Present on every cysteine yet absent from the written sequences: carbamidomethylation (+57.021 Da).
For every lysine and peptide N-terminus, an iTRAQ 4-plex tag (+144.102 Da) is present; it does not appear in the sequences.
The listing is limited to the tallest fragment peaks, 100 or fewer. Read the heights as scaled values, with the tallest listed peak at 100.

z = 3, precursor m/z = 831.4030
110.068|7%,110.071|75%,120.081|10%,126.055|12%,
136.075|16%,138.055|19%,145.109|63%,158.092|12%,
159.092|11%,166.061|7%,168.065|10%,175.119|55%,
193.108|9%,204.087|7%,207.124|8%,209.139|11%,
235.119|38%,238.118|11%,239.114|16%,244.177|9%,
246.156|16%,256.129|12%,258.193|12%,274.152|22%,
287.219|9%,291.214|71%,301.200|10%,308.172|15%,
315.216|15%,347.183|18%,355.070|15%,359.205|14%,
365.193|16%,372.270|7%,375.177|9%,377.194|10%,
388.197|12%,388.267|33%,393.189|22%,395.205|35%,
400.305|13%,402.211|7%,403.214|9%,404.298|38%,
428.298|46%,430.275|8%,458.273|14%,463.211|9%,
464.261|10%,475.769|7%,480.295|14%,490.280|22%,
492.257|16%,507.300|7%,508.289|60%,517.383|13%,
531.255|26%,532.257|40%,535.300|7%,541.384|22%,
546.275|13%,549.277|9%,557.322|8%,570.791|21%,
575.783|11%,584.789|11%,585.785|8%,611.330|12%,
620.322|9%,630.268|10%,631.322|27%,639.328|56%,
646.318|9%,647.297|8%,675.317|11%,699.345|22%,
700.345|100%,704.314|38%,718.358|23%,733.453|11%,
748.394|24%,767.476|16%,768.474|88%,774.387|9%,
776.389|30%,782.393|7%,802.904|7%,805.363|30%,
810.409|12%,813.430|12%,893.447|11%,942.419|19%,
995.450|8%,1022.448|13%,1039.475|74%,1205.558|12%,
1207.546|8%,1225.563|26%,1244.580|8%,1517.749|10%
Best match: YSIMHPGTHVWPHTGPTNCR (99%)
Modified residues: only the fixed ones
Chemical formula: C107[13C]3H162N33[15N]O29S2
Monoisotopic mass: 2491.1759 Da
Precursor error: +4.5 ppm
Intensity explained: 41%
Source protein: Aspartyl/asparaginyl beta-hydroxylase (Asph, Q8BSY0)
Location: 650-669
Order not fixed by the main ion series: P6-H9, P16-C19
Ion assignments: 110.07 -> imm H, 136.08 -> imm Y, 145.11 -> whole tag, 158.09 -> y1-NH3, 159.09 -> imm W, 175.12 -> y1, 238.12 -> internal PGT-H2O, 256.13 -> internal PGT, 308.17 -> b1, 377.19 -> b2-H2O, 393.19 -> internal HPGT, 395.21 -> b2, 480.30 -> a3, 490.28 -> b3-H2O, 492.26 -> internal PGTHV, 508.29 -> b3, 575.78 -> b9-H2O²⁺, 584.79 -> b9²⁺, 630.27 -> y5-NH3, 639.33 -> b4, 647.30 -> y5, 704.31 -> y6, 718.36 -> b11-H2O²⁺, 748.39 -> a5, 776.39 -> b5, 805.36 -> y7, 942.42 -> y8, 1022.45 -> y9-NH3, 1039.48 -> y9, 1207.55 -> y10-H2O, 1225.56 -> y10

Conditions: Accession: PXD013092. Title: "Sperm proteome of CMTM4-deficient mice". Species sampled: Mus musculus. Conditions of this sample: material: sperm; itraq mix: Cmtm4 knockout and wild type. Digestion of the proteins employed trypsin. Spectra from Q Exactive.